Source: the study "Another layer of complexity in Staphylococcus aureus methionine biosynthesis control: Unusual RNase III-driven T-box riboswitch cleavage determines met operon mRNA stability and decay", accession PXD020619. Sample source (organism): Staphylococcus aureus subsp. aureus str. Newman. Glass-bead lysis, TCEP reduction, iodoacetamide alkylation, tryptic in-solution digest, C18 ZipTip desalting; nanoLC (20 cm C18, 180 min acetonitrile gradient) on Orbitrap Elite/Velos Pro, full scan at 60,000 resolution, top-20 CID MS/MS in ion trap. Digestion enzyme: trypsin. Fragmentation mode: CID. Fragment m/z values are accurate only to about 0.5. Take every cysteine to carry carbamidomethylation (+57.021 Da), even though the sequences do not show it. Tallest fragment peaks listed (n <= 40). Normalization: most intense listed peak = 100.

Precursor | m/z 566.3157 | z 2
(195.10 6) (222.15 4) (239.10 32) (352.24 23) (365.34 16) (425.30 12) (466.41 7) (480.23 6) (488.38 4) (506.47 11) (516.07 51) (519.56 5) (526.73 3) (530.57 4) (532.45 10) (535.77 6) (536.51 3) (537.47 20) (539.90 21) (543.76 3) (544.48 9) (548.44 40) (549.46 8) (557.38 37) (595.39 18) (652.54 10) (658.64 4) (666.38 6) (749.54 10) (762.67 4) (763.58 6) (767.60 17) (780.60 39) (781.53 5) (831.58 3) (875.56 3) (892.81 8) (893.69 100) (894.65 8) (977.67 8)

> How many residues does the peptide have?
It contains 10 residues.

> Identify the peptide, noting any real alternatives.
THLQDATPIK[+8.0142]
Probability: 99%

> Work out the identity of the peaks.
b2+ = 239.10, b3+ = 352.24, y3+ = 365.34, y4+ = 466.41, b4+ = 480.23, y9++ = 516.07, y5-H2O+ = 519.56, y5+ = 537.47, p-H2O++ = 557.38, b5+ = 595.39, y6+ = 652.54, b6+ = 666.38, b7-H2O+ = 749.54, y7-H2O+ = 762.67, y7-NH3+ = 763.58, b7+ = 767.60, y7+ = 780.60, y7+ isotope = 781.53, y8-H2O+ = 875.56, y8+ = 893.69, y8+ isotope = 894.65, b9+ = 977.67

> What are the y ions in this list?
y3, y4, y5, y6, y7, y8 and y9.

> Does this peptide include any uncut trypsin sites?
No site was missed.

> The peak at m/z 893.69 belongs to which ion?
m/z 893.69 is labelled y8+, which refers to the last 8 residues (LQDATPIK), charge 1+.

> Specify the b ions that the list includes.
b2, b3, b4, b5, b6, b7 and b9.